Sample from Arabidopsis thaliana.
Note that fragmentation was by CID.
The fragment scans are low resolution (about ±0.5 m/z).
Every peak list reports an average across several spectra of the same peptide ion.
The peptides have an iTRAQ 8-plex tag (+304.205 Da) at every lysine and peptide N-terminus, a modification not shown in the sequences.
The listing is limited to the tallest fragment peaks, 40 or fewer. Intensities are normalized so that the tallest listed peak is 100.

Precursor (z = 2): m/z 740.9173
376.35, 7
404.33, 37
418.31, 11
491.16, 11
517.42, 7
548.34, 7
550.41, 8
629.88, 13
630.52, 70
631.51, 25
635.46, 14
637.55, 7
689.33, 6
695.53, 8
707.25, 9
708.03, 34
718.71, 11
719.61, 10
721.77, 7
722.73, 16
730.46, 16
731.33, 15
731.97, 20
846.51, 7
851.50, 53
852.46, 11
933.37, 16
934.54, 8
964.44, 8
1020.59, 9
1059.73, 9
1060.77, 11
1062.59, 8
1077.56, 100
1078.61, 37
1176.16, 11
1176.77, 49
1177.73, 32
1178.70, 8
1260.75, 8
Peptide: VGSSTDLITQR [near certain, 99%]
Molecular formula: C55[13C]7H109N18[15N]O22 | Monoisotopic mass: 1479.8200 Da | Bond coverage: 6 of 10 | Residues whose order the peaks leave open: T5-D6, I8-R11
Explained peaks:
y4: 517.42
y5 +L: 630.52
y7 +TD: 846.51
y8 +S: 933.37
y9 +S: 1020.59
y10 +G: 1077.56
b3 +VGS: 548.34
b4 +S: 635.46
b6 +TD: 851.50
b7 +L: 964.44
a1: 376.35
y3 or b1: 404.33
b8-H2O or y10-H2O: 1059.73
precursor-H2O++: 731.97
y5 isotope: 631.51
b6 isotope: 852.46
y8 isotope: 934.54
y10 isotope: 1078.61